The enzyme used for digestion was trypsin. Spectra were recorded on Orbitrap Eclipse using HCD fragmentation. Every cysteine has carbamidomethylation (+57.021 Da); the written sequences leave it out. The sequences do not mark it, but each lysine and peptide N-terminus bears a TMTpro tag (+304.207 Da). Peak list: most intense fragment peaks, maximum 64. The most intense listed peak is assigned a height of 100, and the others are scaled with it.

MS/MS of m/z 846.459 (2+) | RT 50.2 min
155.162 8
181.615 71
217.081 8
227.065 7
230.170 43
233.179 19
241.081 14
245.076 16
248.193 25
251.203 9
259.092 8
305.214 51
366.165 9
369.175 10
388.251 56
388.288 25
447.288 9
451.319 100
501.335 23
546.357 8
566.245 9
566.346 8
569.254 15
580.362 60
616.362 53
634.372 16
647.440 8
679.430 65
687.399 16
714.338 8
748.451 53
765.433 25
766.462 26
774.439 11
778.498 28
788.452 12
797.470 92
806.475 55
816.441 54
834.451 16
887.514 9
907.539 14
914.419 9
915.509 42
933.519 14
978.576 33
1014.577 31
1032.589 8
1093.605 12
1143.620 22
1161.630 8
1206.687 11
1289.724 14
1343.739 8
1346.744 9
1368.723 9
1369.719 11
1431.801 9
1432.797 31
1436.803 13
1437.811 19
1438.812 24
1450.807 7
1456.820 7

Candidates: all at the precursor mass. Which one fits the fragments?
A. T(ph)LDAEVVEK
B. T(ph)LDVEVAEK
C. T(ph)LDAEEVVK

Candidate A.

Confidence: 99%
Fragment ions: 451.319 = y1; 580.362 = y2; 679.430 = y3; 778.498 = y4; 907.539 = y5; 978.576 = y6; 1093.605 = y7; 1206.687 = y8; 714.338 = b3; 914.419 = b5; 501.335 = b2-H3PO4; 616.362 = b3-H3PO4; 687.399 = b4-H3PO4; 816.441 = b5-H3PO4; 915.509 = b6-H3PO4; 1014.577 = b7-H3PO4; 1143.620 = b8-H3PO4; 797.470 = parent-H3PO4²⁺; 305.214 = whole tag